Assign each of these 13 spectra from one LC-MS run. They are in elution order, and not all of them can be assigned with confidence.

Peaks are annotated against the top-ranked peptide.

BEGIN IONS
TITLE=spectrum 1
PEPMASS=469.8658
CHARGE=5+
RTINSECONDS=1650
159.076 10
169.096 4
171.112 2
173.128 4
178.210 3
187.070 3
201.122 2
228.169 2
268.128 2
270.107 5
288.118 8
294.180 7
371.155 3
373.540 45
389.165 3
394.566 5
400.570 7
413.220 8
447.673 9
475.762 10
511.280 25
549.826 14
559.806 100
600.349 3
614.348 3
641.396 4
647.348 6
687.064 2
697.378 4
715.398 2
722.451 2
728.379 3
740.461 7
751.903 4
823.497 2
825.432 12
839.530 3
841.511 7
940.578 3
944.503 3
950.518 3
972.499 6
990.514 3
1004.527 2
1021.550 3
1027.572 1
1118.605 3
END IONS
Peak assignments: 294.180 -> y2 +FK; 647.348 -> y6; 950.518 -> y8 +FR; 475.762 -> y8++; 1021.550 -> y9 +A; 511.280 -> y9++; 1118.605 -> y10 +P; 559.806 -> y10++; 373.540 -> y10+++; 751.903 -> y14++; 159.076 -> b2 +TG; 288.118 -> b3 +E; 389.165 -> b4 +T; 715.398 -> b7 +VKV; 614.348 -> b12++; 1004.527 -> y9-NH3; 270.107 -> b3-H2O; 371.155 -> b4-H2O; 697.378 -> b7-H2O; 169.096 -> internal-PA; 173.128 -> internal-TV-CO; 187.070 -> internal-GE; 201.122 -> internal-TV; 228.169 -> internal-VK
Proposed peptide: TGETVKVKPTSVPAFRPGAQFK (good, 90%)
Protein: DNA-binding protein HupB (hup, Q9ZHC5)

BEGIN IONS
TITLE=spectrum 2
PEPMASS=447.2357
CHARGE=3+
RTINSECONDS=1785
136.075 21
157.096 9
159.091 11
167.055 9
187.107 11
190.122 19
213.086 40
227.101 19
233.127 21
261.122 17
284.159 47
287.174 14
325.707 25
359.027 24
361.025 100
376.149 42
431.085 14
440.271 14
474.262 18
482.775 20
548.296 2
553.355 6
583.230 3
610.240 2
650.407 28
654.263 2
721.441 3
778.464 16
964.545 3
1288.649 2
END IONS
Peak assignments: 440.271 -> y3 +HKR; 553.355 -> y4 +I; 650.407 -> y5 +P; 325.707 -> y5++; 721.441 -> y6 +A; 778.464 -> y7 +G; 964.545 -> y8 +W; 482.775 -> y8++; 548.296 -> y9++ +M; 376.149 -> b3 +(+42.01)-TTM; 474.262 -> y8-NH3++; 227.101 -> b2-H2O; 159.091 -> immonium W
Proposed peptide: (+42.01)-TTMWGAPIHKR (firm, 99%)
Protein: Hexapeptide transferase family protein (MSMEI_1024, I7FB24)

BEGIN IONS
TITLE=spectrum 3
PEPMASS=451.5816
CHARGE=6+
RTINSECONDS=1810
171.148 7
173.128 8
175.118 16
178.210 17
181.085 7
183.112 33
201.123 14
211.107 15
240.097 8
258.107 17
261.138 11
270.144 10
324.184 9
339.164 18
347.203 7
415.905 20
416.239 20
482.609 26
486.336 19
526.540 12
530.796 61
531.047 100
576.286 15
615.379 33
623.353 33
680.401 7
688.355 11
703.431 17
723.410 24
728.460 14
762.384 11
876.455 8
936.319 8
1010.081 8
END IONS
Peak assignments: 175.118 -> y1 +R; 486.336 -> y4 +VIV; 615.379 -> y5 +E; 728.460 -> y6 +I; 623.353 -> y10++; 415.905 -> y10+++; 723.410 -> y12++ +SI; 482.609 -> y12+++; 211.107 -> b2-H2O; 339.164 -> b3-H2O; 201.123 -> a2; 416.239 -> y10+++ isotope
Proposed peptide: EVQEVYRAQGVSIHDKHIEVIVR (good, 90%)
Protein: DNA-directed RNA polymerase subunit beta' (rpoC, A0QS66)

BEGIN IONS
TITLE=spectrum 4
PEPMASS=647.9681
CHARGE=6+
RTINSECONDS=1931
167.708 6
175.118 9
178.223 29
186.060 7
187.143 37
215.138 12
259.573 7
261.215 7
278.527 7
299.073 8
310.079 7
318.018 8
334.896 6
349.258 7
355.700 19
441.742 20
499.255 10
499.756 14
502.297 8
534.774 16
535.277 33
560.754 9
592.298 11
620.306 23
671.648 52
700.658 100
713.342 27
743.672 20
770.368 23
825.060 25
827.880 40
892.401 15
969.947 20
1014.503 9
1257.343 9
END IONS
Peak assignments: 175.118 -> y1 +R; 502.297 -> y4 +LVD; 355.700 -> y6++ +HA; 441.742 -> y8++ +TA; 499.255 -> y9++ +D; 534.774 -> y10++ +A; 671.648 -> y20+++; 700.658 -> y21+++ +S; 743.672 -> y22+++ +E; 215.138 -> b2 +TI; 1014.503 -> b8; 620.306 -> b11++ +PAG; 713.342 -> b12++ +W; 770.368 -> b13++ +N; 827.880 -> b14++ +D; 892.401 -> b15++ +E; 969.947 -> y19-NH3++; 187.143 -> a2
Proposed peptide: TIYEHDRVPAGWNDESGSDRTADGNAADTAHALVDR (good, 90%)
Protein: Fatty acid synthase (MSMEI_4637, I7GCU8)

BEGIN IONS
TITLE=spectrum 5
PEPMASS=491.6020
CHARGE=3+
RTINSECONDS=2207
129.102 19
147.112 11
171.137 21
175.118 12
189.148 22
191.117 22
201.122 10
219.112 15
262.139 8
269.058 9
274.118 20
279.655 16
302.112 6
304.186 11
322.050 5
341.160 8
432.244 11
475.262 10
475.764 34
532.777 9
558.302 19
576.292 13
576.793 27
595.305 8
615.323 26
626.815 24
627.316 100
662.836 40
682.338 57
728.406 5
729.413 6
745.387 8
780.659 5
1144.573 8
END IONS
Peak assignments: 147.112 -> y1 +K; 558.302 -> y5; 279.655 -> y5++; 615.323 -> y6 +G; 728.406 -> y7 +L; 1144.573 -> y10 +TWE; 201.122 -> b2 +VT; 745.387 -> b6; 129.102 -> y1-H2O
Proposed peptide: VTKTWELGPGWAK (firm, 99%)
Protein: Fatty acid synthase (MSMEI_4637, I7GCU8)

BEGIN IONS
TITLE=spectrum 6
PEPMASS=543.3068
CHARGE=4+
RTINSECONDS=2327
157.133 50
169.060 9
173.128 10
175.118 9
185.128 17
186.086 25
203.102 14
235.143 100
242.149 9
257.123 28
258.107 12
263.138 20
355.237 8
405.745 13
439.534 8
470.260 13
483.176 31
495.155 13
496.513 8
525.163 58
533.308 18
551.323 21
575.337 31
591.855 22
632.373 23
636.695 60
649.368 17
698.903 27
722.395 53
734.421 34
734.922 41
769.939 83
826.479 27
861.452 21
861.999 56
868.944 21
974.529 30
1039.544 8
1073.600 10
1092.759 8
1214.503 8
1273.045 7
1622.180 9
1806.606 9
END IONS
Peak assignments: 175.118 -> y1 +R; 591.855 -> y12++; 649.368 -> y13++ +D; 698.903 -> y14++ +V; 734.421 -> y15++ +A; 769.939 -> y16++ +A; 826.479 -> y17++ +I; 551.323 -> y17+++; 861.999 -> y18++ +A; 636.695 -> y20+++ +GQ; 263.138 -> b2 +YV; 235.143 -> a2; 157.133 -> internal-AI-CO; 185.128 -> internal-AI; 186.086 -> internal-GQ; 242.149 -> internal-AAV; 257.123 -> internal-GQA; 734.922 -> y15++ isotope
Proposed peptide: YVGQAIAAVDKAGAAALAPTRR (good, 90%)

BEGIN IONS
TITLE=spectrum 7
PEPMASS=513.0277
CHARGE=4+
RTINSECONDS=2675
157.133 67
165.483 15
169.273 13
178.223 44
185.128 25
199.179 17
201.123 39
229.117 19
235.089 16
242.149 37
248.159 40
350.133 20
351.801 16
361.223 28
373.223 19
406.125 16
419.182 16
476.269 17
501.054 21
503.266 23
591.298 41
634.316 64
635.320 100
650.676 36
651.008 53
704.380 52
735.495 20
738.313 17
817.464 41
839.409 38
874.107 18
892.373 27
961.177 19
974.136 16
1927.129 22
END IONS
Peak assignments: 248.159 -> y2 +TK; 476.269 -> y4 +VE; 591.298 -> y5 +D; 704.380 -> y6 +I; 817.464 -> y7 +I; 650.676 -> y16+++; 229.117 -> b2 +VE; 201.123 -> a2; 651.008 -> y16+++ isotope
Proposed peptide: VEQRTDFDKLIIDVETK (good, 90%)
Protein: DNA-directed RNA polymerase subunit alpha (rpoA, A0QSL8)

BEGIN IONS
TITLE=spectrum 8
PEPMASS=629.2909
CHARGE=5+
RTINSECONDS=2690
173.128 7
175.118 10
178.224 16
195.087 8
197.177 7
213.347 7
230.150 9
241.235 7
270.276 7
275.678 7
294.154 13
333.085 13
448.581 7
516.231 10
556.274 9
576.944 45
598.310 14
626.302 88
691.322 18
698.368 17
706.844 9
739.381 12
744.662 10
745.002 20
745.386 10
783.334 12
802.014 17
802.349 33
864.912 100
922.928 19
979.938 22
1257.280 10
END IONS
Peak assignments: 175.118 -> y1 +R; 698.368 -> y5; 556.274 -> y8++ +FEH; 864.912 -> y14++; 576.944 -> y14+++; 979.938 -> y16++ +DD; 691.322 -> y17+++ +L; 744.662 -> y18+++ +C(+57.02); 802.014 -> y20+++ +GD; 195.087 -> b2 +GH; 294.154 -> b3 +V; 626.302 -> b6 +FNA; 739.381 -> b7 +L; 598.310 -> a6; 333.085 -> internal-GDC(+57.02); 745.002 -> y18+++ isotope; 802.349 -> y20+++ isotope
Proposed peptide: GHVFNALGDC(+57.02)LDDPGYGKDFEHWSIHR (good, 90%)
Protein: ATP synthase subunit beta (atpD, A0R200)

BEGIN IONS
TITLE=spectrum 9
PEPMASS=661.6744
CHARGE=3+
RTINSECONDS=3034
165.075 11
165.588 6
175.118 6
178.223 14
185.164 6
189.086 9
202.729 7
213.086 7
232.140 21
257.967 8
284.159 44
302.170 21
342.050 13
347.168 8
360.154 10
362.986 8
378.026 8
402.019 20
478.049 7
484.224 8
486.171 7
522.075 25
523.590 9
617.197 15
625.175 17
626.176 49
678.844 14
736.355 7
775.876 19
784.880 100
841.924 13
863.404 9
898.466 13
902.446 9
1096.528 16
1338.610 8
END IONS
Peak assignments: 175.118 -> y1 +R; 232.140 -> y2 +G; 347.168 -> y3 +D; 484.224 -> y4 +H; 902.446 -> y8; 1096.528 -> y10 +GH; 678.844 -> y12++ +FI; 736.355 -> y13++ +D; 784.880 -> y14++ +P; 189.086 -> b2 +ST; 302.170 -> b3 +I; 775.876 -> y14-H2O++; 284.159 -> b3-H2O; 213.086 -> internal-PD; 360.154 -> internal-PDF
Proposed peptide: STIIPDFIGHTFAVHDGR (firm, 99%)
Protein: Small ribosomal subunit protein uS19 (rpsS, A0QSD5)

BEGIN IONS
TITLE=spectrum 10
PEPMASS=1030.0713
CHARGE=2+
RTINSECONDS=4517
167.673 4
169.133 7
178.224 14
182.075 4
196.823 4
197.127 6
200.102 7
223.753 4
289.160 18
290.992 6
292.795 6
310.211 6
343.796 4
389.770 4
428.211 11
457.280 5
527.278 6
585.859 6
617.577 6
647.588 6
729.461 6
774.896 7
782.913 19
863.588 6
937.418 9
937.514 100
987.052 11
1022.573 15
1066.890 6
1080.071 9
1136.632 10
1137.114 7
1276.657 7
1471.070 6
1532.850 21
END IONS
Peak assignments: 1532.850 -> y13; 200.102 -> b2 +AQ; 428.211 -> b4 +ID; 527.278 -> b5 +V
Proposed peptide: AQIDVPLTEQLIVELYSK (tentative, 60%) / another sequence or form (tentative, 40%)

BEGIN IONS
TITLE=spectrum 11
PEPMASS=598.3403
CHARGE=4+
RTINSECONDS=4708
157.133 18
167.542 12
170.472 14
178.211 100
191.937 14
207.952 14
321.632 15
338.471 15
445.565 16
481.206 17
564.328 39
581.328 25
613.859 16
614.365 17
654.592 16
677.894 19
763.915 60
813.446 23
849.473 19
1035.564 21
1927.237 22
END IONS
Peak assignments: 564.328 -> y10++; 613.859 -> y11++ +V; 677.894 -> y12++ +Q; 763.915 -> y14++ +GD; 813.446 -> y15++ +V; 157.133 -> a2; 581.328 -> internal-PVIAEA; 614.365 -> y11++ isotope
Proposed peptide: ALPVIAEAVGDQVEVLLDGGIRR (tentative, 60%) / another sequence or form (tentative, 40%)

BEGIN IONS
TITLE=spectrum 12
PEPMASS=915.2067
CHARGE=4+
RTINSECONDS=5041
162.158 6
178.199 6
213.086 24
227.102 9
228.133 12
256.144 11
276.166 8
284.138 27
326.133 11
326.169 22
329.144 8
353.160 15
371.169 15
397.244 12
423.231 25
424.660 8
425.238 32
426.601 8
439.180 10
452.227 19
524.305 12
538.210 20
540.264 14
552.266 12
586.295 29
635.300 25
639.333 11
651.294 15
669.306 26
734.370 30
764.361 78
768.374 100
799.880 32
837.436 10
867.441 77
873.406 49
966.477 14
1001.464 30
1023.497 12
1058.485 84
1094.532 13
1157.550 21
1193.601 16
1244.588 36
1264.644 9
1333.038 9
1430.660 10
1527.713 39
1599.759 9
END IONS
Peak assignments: 276.166 -> y2 +TR; 423.231 -> y3 +F; 586.295 -> y4 +Y; 873.406 -> y7 +SAE; 1001.464 -> y8 +Q; 1058.485 -> y9 +G; 1157.550 -> y10 +V; 1244.588 -> y11 +S; 1430.660 -> y12 +W; 1527.713 -> y13 +P; 764.361 -> y13++; 799.880 -> y14++ +A; 669.306 -> b6; 768.374 -> b7 +V; 867.441 -> b8 +V; 326.133 -> b3-H2O; 538.210 -> b5-H2O; 651.294 -> b6-H2O; 213.086 -> internal-DP; 227.102 -> internal-PE; 228.133 -> internal-GAV; 256.144 -> internal-PW-CO; 284.138 -> internal-PW; 326.169 -> internal-PDL; 329.144 -> internal-AEGA; 353.160 -> internal-PWS-H2O; 371.169 -> internal-PWS; 425.238 -> internal-PDLV; 439.180 -> internal-PDPE; 524.305 -> internal-PDLVV; 552.266 -> internal-PDPEL
Proposed peptide: EVDPDLVVPDPELTLAEGAVAPWSVGQSAEYFTR (good, 90%)
Protein: UvrABC system protein A (uvrA, A0QYW4)

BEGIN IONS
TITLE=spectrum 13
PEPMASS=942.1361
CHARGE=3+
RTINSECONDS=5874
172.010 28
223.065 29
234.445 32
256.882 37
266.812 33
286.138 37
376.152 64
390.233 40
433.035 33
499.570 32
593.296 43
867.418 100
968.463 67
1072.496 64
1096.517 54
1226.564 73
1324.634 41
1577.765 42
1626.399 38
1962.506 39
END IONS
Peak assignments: 390.233 -> y4; 867.418 -> y8; 968.463 -> y9 +T; 1096.517 -> y11 +GA; 1324.634 -> y13 +VE; 376.152 -> b3 +LDM(+15.99); 1072.496 -> b9; 286.138 -> internal-VEG
Proposed peptide: LDM(+15.99)VTGLYYLTTLVEGATGEYQAATK (good, 90%)
Protein: DNA-directed RNA polymerase subunit beta' (rpoC, A0QS66)

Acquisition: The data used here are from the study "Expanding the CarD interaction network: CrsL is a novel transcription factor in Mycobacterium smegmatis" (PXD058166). Material from Mycolicibacterium smegmatis was analysed. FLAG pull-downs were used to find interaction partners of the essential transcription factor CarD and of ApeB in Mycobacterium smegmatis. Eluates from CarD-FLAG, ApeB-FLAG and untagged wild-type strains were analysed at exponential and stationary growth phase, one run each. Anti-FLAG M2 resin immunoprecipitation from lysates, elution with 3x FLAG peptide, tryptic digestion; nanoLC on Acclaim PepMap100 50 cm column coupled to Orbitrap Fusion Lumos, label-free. The sample: material: cells; genotype: CarD-FLAG; treatment: anhydrotetracycline induction; dose: 1 ng/mL anhydrotetracycline; time: exponential phase (6 h); medium: Middlebrook 7H9 with 0.2% glycerol and 0.05% Tween 80; extract: anti-FLAG immunoprecipitation eluate. The proteins were cleaved with trypsin. How were the spectra acquired? On Orbitrap Fusion Lumos, using HCD.